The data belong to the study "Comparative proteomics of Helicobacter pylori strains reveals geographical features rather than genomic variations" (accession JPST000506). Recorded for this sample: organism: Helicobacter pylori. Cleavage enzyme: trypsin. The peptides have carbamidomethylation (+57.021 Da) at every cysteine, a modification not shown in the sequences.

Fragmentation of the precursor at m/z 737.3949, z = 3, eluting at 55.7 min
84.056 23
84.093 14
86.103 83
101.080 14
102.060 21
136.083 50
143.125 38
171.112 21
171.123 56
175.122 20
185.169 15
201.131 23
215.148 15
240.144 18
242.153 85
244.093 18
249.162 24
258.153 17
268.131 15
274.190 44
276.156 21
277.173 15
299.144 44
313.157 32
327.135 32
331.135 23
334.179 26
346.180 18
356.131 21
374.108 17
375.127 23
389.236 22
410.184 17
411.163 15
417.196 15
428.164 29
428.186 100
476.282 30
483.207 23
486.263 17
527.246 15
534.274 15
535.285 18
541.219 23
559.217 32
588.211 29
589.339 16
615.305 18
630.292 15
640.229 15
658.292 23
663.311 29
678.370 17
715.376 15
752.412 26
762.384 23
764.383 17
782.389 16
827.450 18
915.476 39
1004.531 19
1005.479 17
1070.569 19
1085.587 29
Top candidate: AVAIPSQDMVLGLYYLSLEK - 0.99
Elemental formula: C102H164N22O30S
Calculated mass: 2209.1704 Da
Intensity explained: 28%
Cleavages seen: 10 of 19
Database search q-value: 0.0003
Taxon: Helicobacter pylori
Observed mass: 2209.163 Da
Residues the ladder does not order: A1-V2, I4-D8, M9-L11, G12-L13, E19-K20
Peak annotations:
171.112: b2
242.153: b3
258.153: y2-18
276.156: y2
334.179: internal-GLY
375.127: internal-QDM
389.236: y3
476.282: y4
527.246: internal-YYLS
534.274: y9-18(2+)
559.217: internal-PSQDM
589.339: y5
752.412: y6
764.383: b8-18
782.389: b8
827.450: y14-18(2+)
915.476: y7
1085.587: y9